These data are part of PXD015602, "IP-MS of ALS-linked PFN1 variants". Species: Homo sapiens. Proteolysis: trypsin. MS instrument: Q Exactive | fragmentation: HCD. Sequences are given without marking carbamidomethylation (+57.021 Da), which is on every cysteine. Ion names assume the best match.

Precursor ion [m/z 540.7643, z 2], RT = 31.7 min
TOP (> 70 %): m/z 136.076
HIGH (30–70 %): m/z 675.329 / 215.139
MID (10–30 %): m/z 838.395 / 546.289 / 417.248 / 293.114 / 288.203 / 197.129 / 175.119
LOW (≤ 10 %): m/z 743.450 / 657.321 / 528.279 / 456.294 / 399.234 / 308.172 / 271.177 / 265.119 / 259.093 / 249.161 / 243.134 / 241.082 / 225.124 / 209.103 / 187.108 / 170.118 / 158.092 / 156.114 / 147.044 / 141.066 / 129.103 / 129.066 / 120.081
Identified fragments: 175.119 [y1]; 288.203 [y2]; 417.248 [y3]; 546.289 [y4]; 675.329 [y5]; 838.395 [y6]; 243.134 [b2]; 158.092 [y1-NH3]; 271.177 [y2-NH3]; 399.234 [y3-H2O]; 528.279 [y4-H2O]; 657.321 [y5-H2O]; 225.124 [b2-H2O]; 215.139 [a2]; 241.082 [int. EE-H2O]; 259.093 [int. EE]; 265.119 [int. YE-CO]; 293.114 [int. YE]; 136.076 [imm. Y]
Peptide candidates:
  ELYEEELR (almost certain, 99%)
Modified residues: none | Error: +0.5 ppm | Bonds covered: 6 of 7 | Species: Homo sapiens | Precursor neutral mass: 1079.514 Da | Order not fixed by the main ion series: E1-L2